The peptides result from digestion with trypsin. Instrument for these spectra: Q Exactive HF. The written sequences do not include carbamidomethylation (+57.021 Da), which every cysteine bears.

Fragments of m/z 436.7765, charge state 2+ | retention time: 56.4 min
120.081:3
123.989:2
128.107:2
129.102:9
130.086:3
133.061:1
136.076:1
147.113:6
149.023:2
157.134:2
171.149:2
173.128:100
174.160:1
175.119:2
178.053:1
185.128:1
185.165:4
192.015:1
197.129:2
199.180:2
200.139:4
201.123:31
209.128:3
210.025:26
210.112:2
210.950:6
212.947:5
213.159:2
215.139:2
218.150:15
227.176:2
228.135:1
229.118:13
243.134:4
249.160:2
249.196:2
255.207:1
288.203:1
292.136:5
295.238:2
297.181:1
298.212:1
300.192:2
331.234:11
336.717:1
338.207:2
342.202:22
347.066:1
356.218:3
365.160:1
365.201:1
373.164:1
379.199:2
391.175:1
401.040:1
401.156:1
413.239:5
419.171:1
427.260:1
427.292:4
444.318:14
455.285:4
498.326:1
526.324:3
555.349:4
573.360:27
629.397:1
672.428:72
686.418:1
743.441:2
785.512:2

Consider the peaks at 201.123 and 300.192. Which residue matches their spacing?
The peaks are 99.069 apart, matching valine (V) with residue mass 99.068.

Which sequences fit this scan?
SLVELIAK, 0.99

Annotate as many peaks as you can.
173.128,a_2
672.428,y_6
201.123,b_2
573.360,y_5
342.202,LVE internal
218.150,y_2
444.318,y_4
229.118,VE internal
331.234,y_3
129.102,y_1-H2O
147.113,y_1
243.134,EL internal
455.285,LVEL internal
200.139,y_2-H2O
555.349,y_5-H2O
427.292,y_4-NH3
185.165,LV-CO internal
130.086,y_1-NH3
356.218,ELI internal
338.207,ELI-H2O internal
157.134,IA-CO internal
300.192,b_3
199.180,LI-CO internal
215.139,EL-CO internal
213.159,LV internal
227.176,LI internal
785.512,y_7
185.128,IA internal
298.212,LIA internal
336.717,y_6++